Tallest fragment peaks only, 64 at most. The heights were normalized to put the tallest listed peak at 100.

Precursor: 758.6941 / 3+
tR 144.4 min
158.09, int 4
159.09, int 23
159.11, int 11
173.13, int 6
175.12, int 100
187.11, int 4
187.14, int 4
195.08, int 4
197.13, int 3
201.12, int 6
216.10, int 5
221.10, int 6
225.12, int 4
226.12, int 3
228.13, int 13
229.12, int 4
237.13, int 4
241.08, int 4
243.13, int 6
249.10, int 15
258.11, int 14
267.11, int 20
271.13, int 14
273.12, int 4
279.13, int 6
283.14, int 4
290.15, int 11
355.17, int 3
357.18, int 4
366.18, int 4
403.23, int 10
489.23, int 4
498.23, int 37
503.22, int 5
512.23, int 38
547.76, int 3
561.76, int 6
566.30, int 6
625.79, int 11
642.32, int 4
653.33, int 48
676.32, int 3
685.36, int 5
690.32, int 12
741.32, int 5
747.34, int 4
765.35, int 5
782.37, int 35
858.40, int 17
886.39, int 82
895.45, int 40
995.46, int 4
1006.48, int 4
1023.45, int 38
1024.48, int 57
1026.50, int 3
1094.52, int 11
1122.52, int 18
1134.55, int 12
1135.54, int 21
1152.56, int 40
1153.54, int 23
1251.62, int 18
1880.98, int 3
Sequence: ELS(+27.99)QRDEHVQELESYIDR 0.55; (+27.99)-ELSQRDEHVQELESYIDR 0.20
Peak annotations (best match):
158.09, int 4 = y1-17
159.09, int 23 = ?
159.11, int 11 = ?
173.13, int 6 = ?
175.12, int 100 = y1
187.11, int 4 = ?
187.14, int 4 = ?
195.08, int 4 = ?
197.13, int 3 = ?
201.12, int 6 = int LS(+27.99)-28
216.10, int 5 = ?
221.10, int 6 = ?
225.12, int 4 = b2-18
226.12, int 3 = ?
228.13, int 13 = int VQ
229.12, int 4 = int LS(+27.99)
237.13, int 4 = int HV
241.08, int 4 = ?
243.13, int 6 = b2
249.10, int 15 = int EH-18
258.11, int 14 = int QE
267.11, int 20 = int EH
271.13, int 14 = ?
273.12, int 4 = y2-17
279.13, int 6 = ?
283.14, int 4 = ?
290.15, int 11 = y2
355.17, int 3 = ?
357.18, int 4 = int LS(+27.99)Q
366.18, int 4 = int EHV
403.23, int 10 = y3
489.23, int 4 = ?
498.23, int 37 = ?
503.22, int 5 = b8-18^2
512.23, int 38 = b8^2
547.76, int 3 = ?
561.76, int 6 = b9^2
566.30, int 6 = y4
625.79, int 11 = b10^2
642.32, int 4 = b5
653.33, int 48 = y5
676.32, int 3 = ?
685.36, int 5 = ?
690.32, int 12 = b11^2
741.32, int 5 = ?
747.34, int 4 = ?
765.35, int 5 = y6-17
782.37, int 35 = y6
858.40, int 17 = a7
886.39, int 82 = b7
895.45, int 40 = y7
995.46, int 4 = ?
1006.48, int 4 = y8-18
1023.45, int 38 = b8
1024.48, int 57 = ?
1026.50, int 3 = ?
1094.52, int 11 = a9
1122.52, int 18 = b9
1134.55, int 12 = y9-18
1135.54, int 21 = ?
1152.56, int 40 = y9
1153.54, int 23 = ?
1251.62, int 18 = y10
1880.98, int 3 = ?

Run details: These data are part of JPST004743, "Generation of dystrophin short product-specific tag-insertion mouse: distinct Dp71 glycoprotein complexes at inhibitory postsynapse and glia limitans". The sample is from Mus musculus. The proteins had been digested by trypsin. MS2 spectra: HCD, acquired on Q Exactive.